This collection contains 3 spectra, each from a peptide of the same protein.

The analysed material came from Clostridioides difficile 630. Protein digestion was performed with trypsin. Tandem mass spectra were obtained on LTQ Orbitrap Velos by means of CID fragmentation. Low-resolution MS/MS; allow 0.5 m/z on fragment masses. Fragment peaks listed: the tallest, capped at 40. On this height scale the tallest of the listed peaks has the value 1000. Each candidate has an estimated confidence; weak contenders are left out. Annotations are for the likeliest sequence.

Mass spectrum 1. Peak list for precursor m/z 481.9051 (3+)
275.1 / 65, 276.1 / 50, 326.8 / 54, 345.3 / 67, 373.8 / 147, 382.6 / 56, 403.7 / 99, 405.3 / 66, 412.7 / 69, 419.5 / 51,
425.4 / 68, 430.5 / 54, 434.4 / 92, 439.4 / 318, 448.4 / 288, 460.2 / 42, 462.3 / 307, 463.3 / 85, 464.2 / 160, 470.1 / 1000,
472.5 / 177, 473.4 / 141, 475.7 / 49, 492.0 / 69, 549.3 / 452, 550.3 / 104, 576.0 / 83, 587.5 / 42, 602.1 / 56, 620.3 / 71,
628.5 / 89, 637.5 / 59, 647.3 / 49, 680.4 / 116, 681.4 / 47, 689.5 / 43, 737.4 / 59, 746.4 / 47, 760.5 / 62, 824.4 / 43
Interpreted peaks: 405.3 is y3+, 462.3 is y4+, 549.3 is y5+, 620.3 is y6+, 439.4 is y9++, 637.5 is y13++, 680.4 is b7+, 737.4 is b8+, 824.4 is b9+, 412.7 is b9++, 448.4 is b10++, 492.0 is b11++, 746.4 is y8-H2O+, 373.8 is y8-H2O++, 628.5 is y13-H2O++, 403.7 is b9-H2O++, 576.0 is b13-H2O++, 463.3 is y4+ M+1, 550.3 is y5+ M+1, 681.4 is b7+ M+1
Peptide: GLAHMGIGSASGETR
Reliability: 99%
Not ruled out: -

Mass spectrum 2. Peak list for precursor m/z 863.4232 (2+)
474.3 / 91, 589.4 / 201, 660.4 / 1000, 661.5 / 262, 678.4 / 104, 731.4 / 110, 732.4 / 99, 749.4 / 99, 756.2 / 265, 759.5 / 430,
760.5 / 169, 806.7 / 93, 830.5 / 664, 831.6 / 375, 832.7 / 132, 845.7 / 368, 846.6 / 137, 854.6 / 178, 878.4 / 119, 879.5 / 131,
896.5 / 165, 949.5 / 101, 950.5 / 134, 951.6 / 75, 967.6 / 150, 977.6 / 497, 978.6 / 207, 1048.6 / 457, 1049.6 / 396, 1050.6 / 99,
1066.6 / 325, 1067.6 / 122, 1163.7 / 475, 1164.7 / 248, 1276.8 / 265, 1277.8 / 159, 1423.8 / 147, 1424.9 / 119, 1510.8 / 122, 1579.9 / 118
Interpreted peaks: 474.3 is y4+, 589.4 is y5+, 660.4 is y6+, 759.5 is y7+, 830.5 is y8+, 977.6 is y9+, 1048.6 is y10+, 1163.7 is y11+, 1276.8 is y12+, 1423.8 is y13+, 1510.8 is y14+, 756.2 is y14++, 806.7 is y15++, 678.4 is b6+, 749.4 is b7+, 896.5 is b8+, 967.6 is b9+, 1066.6 is b10+, 1579.9 is b15+, 731.4 is b7-H2O+, 878.4 is b8-H2O+, 879.5 is b8-NH3+, 949.5 is b9-H2O+, 950.5 is b9-NH3+, 854.6 is precursor-H2O++, 661.5 is y6+ M+1, 760.5 is y7+ M+1, 831.6 is y8+ M+1, 951.6 is b9-NH3+ M+1, 978.6 is y9+ M+1, 1067.6 is b10+ M+1, 1164.7 is y11+ M+1, 1277.8 is y12+ M+1, 1424.9 is y13+ M+1
Peptide: NTSM[+15.9949]LDAFAVADDVLK
Reliability: 99%
Not ruled out: -

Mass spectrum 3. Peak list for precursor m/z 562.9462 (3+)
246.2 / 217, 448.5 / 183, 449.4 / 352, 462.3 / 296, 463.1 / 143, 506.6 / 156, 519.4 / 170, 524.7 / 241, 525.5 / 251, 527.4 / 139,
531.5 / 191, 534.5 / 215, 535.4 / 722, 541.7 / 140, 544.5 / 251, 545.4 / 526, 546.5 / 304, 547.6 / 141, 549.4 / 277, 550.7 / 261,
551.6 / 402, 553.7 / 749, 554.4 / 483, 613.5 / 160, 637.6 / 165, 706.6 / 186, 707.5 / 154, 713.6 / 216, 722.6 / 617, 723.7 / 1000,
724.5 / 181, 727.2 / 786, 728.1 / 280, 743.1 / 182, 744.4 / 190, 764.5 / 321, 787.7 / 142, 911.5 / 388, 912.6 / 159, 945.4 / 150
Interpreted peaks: 462.3 is y4+, 549.4 is y5+, 764.5 is y8+, 637.6 is y13++, 722.6 is y15++, 534.5 is b11++, 613.5 is b13++, 706.6 is b15++, 713.6 is y15-H2O++, 525.5 is b11-H2O++
Peptide: DKGLAHMGIGSASGETR
Reliability: 99%
Not ruled out: -

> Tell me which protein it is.
Cell division protein FtsZ (ftsZ, Q182X9).

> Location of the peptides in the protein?
NTSMLDAFAVADDVLK (177-192), DKGLAHMGIGSASGETR (221-237), GLAHMGIGSASGETR (223-237).

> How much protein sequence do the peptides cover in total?
33 of 386 residues (9%).